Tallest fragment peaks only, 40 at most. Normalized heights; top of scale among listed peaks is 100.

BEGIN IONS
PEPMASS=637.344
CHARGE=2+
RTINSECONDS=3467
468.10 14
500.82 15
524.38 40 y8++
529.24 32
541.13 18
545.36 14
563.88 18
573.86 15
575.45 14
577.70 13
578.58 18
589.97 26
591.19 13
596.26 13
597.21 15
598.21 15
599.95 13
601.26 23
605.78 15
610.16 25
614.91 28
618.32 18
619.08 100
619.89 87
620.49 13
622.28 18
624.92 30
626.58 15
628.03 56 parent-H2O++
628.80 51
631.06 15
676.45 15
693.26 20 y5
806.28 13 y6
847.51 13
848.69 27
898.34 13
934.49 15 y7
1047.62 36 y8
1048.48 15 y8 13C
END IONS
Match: LIIQIW[Oxidation]DNDK (moderate)
Precursor neutral mass: 1272.673 Da

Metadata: Experimental condition: organism: Homo sapiens; material: carotid artery tissue extracellular vesicles. The peptides result from digestion with trypsin. Instrument = Orbitrap Fusion Lumos; fragmentation = CID. Fragment m/z values are accurate only to about 0.5.